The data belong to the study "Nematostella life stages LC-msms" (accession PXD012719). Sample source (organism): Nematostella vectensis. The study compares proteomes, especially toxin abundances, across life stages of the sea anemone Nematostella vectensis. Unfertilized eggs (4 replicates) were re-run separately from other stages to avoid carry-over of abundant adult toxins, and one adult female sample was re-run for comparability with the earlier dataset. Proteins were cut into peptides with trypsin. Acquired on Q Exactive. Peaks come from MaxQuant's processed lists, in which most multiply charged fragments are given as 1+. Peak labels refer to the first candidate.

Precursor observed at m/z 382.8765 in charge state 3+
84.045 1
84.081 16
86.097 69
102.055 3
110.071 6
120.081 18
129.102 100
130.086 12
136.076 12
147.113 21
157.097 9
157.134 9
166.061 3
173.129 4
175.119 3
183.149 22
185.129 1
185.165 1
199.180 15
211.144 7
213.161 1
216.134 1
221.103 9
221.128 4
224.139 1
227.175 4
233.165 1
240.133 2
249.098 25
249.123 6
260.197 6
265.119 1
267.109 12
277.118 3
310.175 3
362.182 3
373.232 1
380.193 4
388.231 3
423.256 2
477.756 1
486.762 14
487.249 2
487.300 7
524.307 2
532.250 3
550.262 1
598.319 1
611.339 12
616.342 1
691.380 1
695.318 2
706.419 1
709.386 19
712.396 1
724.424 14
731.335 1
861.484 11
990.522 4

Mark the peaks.
- imm. E-H2O, 84.045
- imm. K-NH3, 84.081
- imm. L/I, 86.097
- imm. E, 102.055
- imm. H, 110.071
- a2, 129.102
- y1-NH3, 130.086
- imm. Y, 136.076
- y1, 147.113
- b2, 157.097
- internal-EH-H2O, 249.098
- y2, 260.197
- internal-TY, 265.119
- internal-EH, 267.109
- internal-EHL-H2O, 362.182
- internal-EHL, 380.193
- y3, 423.256
- y8-H2O^2, 486.762
- y8-NH3^2, 487.249
- y4, 524.307
- y5, 611.339
- y6-H2O, 706.419
- y6, 724.424
- y7, 861.484
- y8, 990.522

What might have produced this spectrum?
{"GVEHLSTYLK": "99%"}

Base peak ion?
Peak m/z 129.102 -> a2: the first 2 residues (GV), charge 1+, minus CO.

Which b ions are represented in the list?
b2.